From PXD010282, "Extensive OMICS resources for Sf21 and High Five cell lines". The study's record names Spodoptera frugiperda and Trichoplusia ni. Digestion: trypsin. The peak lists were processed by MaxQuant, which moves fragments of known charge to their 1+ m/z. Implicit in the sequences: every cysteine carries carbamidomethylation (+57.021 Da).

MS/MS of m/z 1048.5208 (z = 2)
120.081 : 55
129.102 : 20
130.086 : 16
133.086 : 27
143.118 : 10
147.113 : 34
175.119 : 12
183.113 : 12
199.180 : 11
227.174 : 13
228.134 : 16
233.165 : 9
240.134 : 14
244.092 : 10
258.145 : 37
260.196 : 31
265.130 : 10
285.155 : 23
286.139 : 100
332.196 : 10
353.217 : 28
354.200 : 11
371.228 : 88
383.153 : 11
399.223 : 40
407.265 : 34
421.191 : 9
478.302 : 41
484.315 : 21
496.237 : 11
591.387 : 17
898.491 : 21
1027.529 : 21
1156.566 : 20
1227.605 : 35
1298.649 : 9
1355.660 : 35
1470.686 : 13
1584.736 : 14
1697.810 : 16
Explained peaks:
- y1 +K, 147.113
- y2 +L, 260.196
- y3 +F, 407.265
- y4 +A, 478.302
- y5 +L, 591.387
- y7 +CF, 898.491
- y8 +E, 1027.529
- y9 +E, 1156.566
- y10 +A, 1227.605
- y11 +A, 1298.649
- y12 +G, 1355.660
- y13 +D, 1470.686
- y14 +N, 1584.736
- y15 +L, 1697.810
- b3 +LN(deam)G, 286.139
- b4 +I, 399.223
- y1-H2O, 129.102
- y1-NH3, 130.086
- a3, 258.145
- a4, 371.228
- internal IL-CO, 199.180
- internal IL, 227.174
- internal LN, 228.134
- internal DGA, 244.092
- internal FLA, 332.196
- internal CFL, 421.191
- immonium F, 120.081
Peptide call: LN(deam)GILNDGAAEECFLAFLK, medium
Neutral mass: 2095.027 Da